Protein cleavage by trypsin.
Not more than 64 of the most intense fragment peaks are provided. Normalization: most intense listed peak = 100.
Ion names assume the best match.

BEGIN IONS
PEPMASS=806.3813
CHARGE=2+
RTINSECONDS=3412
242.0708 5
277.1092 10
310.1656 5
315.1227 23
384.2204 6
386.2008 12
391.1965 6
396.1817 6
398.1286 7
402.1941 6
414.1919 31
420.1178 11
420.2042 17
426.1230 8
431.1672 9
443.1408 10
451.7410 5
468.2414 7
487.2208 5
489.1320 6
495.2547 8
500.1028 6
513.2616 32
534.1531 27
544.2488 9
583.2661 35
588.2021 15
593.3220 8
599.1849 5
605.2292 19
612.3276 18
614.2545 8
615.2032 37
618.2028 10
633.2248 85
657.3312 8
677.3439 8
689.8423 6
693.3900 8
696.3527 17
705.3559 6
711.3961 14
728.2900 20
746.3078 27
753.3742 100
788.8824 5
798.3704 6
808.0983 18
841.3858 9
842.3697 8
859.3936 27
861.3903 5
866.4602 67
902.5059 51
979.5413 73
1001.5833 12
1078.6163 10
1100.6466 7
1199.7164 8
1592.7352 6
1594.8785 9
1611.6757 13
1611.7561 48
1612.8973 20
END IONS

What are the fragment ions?
420.2042 is y4, 583.2661 is y5, 696.3527 is y6, 753.3742 is y7, 866.4602 is y8, 979.5413 is y9, 1078.6163 is y10, 705.3559 is y13^2, 420.1178 is b4, 534.1531 is b5, 633.2248 is b6, 746.3078 is b7, 859.3936 is b8, 402.1941 is y4-18, 728.2900 is b7-18, 841.3858 is b8-18, 842.3697 is b8-17, 605.2292 is a6, 1611.7561 is precursor, 431.1672 is int GC(cam)NV

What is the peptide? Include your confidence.
DSGC(cam)NVIIGLYEGSK (confidence 0.99)

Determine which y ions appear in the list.
y4, y5, y6, y7, y8, y9, y10 and y13.

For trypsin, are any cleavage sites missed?
No site was missed.

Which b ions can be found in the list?
b4, b5, b6, b7 and b8.